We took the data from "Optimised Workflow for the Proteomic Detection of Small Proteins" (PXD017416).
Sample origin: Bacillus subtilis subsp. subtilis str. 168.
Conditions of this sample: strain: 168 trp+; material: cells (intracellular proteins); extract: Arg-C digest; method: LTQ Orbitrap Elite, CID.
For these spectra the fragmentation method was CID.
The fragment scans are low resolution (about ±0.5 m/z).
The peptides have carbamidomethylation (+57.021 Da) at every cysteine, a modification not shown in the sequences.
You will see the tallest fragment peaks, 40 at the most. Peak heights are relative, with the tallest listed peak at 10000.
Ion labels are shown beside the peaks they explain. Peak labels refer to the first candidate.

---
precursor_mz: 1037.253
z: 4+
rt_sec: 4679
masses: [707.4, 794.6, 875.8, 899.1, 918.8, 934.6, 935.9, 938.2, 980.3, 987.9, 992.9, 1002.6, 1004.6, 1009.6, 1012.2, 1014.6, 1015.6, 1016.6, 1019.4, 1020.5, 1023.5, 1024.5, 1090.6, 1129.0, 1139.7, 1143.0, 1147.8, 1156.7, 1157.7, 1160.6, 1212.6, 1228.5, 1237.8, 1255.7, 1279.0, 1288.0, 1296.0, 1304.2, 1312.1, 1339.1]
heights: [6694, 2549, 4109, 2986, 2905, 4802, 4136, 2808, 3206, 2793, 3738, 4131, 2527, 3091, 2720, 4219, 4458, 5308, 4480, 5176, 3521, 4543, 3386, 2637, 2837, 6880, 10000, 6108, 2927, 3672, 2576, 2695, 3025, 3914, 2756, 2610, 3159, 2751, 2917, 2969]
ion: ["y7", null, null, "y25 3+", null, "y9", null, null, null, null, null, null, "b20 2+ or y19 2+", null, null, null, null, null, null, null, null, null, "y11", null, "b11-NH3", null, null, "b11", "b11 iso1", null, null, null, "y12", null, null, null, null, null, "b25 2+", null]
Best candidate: ANQNSSNDLLVPGAAQAIDQMKLEIASEFGVNLGADTTSR, 60% or something else, 40%